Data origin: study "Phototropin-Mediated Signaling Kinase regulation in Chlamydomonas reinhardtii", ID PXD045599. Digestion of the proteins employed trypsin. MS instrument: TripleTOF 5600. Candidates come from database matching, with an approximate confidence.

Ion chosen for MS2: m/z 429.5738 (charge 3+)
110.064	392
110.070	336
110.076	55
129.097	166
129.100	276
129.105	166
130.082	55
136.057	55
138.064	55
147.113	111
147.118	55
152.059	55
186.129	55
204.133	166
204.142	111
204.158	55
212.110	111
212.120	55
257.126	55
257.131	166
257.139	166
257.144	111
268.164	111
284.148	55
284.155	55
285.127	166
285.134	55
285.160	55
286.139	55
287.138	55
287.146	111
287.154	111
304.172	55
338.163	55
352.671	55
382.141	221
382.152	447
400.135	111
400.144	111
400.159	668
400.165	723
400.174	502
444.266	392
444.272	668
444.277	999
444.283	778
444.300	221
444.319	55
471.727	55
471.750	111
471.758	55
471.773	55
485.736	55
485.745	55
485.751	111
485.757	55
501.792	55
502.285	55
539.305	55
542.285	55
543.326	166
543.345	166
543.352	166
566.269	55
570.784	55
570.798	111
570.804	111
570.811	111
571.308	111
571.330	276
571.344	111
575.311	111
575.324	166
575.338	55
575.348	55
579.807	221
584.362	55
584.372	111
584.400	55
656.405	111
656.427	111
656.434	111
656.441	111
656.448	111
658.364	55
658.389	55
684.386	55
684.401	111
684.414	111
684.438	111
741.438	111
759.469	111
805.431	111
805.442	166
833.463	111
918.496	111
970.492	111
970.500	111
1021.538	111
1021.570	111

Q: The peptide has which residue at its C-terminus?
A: Lysine, K.

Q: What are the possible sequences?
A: HFDFRPGLIGK (confidence 0.99)

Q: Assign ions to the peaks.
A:
147.11	y1
204.13	y2
584.37	y6
444.28	y8(2+)
501.79	y9(2+)
575.32	y10(2+)
285.13	b2
400.16	b3
970.49	b8
485.75	b8(2+)
542.29	b9(2+)
570.80	b10(2+)
382.15	b3-H2O
257.14	a2
268.16	int PGL
566.27	int FDFR
110.07	immonium H

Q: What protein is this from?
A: S-adenosylmethionine synthase (METM, A8HYU5), residues 343 to 353 (other genes whose proteins hold it: 1).